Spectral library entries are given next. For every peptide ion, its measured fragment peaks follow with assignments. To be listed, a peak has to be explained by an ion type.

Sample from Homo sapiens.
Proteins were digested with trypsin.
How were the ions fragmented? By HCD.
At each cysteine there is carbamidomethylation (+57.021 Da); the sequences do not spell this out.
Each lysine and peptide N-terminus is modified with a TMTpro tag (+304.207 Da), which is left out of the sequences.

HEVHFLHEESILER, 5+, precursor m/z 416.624
(110.071, 100) <imm H>|(112.087, 4) <imm R-NH3>|(120.081, 9) <imm F>|(158.092, 7) <y1-NH3+>|(175.119, 52) <y1+>|(209.127, 6) <y3++>|(215.139, 7) <int. LE-CO>|(221.640, 13) <b1++>|(223.155, 3) <int. LH-CO>|(237.135, 2) <int. VH>
(243.134, 5) <int. LE>|(251.150, 3) <int. LH>|(267.108, 6) <int. HE>|(285.135, 2) <int. HF>|(286.148, 3) <y2-H2O+>|(287.135, 8) <y2-NH3+>|(304.161, 56) <y2+>|(305.214, 8) <cleaved tag>|(328.113, 4) <int. EES-H2O>|(335.696, 4) <b3++>
(346.125, 3) <int. EES>|(396.152, 3) <int. HEE>|(398.218, 6) <int. HFL>|(400.217, 4) <y3-NH3+>|(402.223, 17) <b7+++>|(404.225, 34) <b4++>|(414.279, 4) <a1+>|(442.274, 18) <b1+>|(445.237, 18) <b8+++>|(477.759, 32) <b5++>
(483.187, 3) <int. HEES>|(488.251, 16) <b9+++>|(517.263, 9) <b10+++>|(527.265, 2) <int. FLHE>|(530.330, 4) <y4+>|(534.301, 28) <b6++>|(571.315, 24) <b2+>|(602.830, 18) <b7++>|(617.361, 5) <y5+>|(642.389, 4) <a3+>
(667.350, 9) <b8++>|(670.382, 23) <b3+>|(731.872, 4) <b9++>|(766.382, 6) <b10-H2O++>|(807.445, 5) <b4+>|(954.506, 5) <b5+>|(1067.595, 8) <b6+>
Confidence: 99%

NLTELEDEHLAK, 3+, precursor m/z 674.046
(110.071, 100) <imm H>|(197.128, 1) <int. LT-H2O>|(215.139, 1) <int. LT>|(223.155, 6) <int. HL-CO>|(227.066, 2) <int. ED-H2O>|(239.114, 2) <int. EH-CO>|(243.134, 2) <int. EL>|(245.076, 3) <int. ED>|(249.098, 6) <int. EH-H2O>|(251.150, 6) <int. HL>
(267.108, 8) <int. EH>|(305.216, 8) <cleaved tag>|(358.160, 4) <int. LED>|(362.183, 1) <int. EHL-H2O>|(380.193, 3) <int. EHL>|(382.136, 3) <int. DEH>|(386.755, 6) <y4++>|(419.259, 11) <b1+>|(442.271, 1) <y5-H2O++>|(451.321, 26) <y1+>
(495.220, 1) <int. DEHL>|(504.349, 3) <a2+>|(522.358, 62) <y2+>|(532.342, 12) <b2+>|(615.378, 4) <b3-H2O+>|(633.390, 11) <b3+>|(635.442, 31) <y3+>|(668.375, 1) <p-NH3+++>|(693.346, 6) <b9++>|(734.438, 3) <a4+>
(736.385, 2) <y10-NH3++>|(744.420, 3) <b4-H2O+>|(749.894, 1) <b10++>|(762.432, 32) <b4+>|(772.500, 7) <y4+>|(875.516, 10) <b5+>|(883.533, 1) <y5-H2O+>|(901.546, 2) <y5+>|(1004.558, 7) <b6+>|(1005.560, 7) <b6+ M+1>
(1016.569, 2) <y6+>|(1119.585, 15) <b7+>|(1145.612, 1) <y7+>|(1146.616, 2) <y7+ M+1>|(1220.634, 3) <a8+>|(1231.601, 3) <b8-NH3+>|(1248.626, 17) <b8+>
Confidence: 99%

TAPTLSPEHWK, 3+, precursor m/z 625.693
(110.071, 100) <imm H>|(159.091, 5) <imm W>|(171.112, 2) <int. PT-CO>|(181.097, 4) <int. PT-H2O>|(185.092, 3) <int. SP>|(199.108, 9) <int. PT>|(227.102, 8) <int. PE>|(249.098, 5) <int. EH-H2O>|(267.109, 6) <int. EH>|(296.150, 9) <int. HW-CO>
(305.215, 8) <cleaved tag>|(310.691, 3) <y2-NH3++>|(324.145, 7) <int. HW>|(346.151, 2) <int. PEH-H2O>|(364.161, 12) <int. PEH>|(378.267, 2) <a1+>|(387.733, 36) <y3++>|(399.223, 5) <int. PTLS>|(406.263, 21) <b1+>|(443.249, 4) <y4-H2O++>
(449.306, 3) <a2+>|(451.194, 3) <int. SPEH>|(451.320, 65) <y1+>|(452.251, 2) <y4++>|(459.288, 4) <b2-H2O+>|(477.300, 53) <b2+>|(500.780, 14) <y5++>|(544.299, 6) <y6++>|(574.354, 3) <b3+>|(619.837, 5) <b9++>
(637.399, 88) <y2+>|(647.405, 6) <a4+>|(657.389, 20) <b4-H2O+>|(675.399, 51) <b4+>|(699.891, 7) <y9++>|(735.406, 2) <y10++>|(760.486, 9) <a5+>|(770.476, 4) <b5-H2O+>|(774.458, 20) <y3+>|(788.483, 23) <b5+>
(847.523, 4) <a6+>|(857.504, 14) <b6-H2O+>|(875.515, 33) <b6+>|(903.499, 6) <y4+>|(1000.553, 22) <y5+>|(1073.613, 6) <a8+>|(1087.586, 8) <y6+>|(1101.609, 21) <b8+>|(1398.771, 5) <y9+>
Confidence: 99%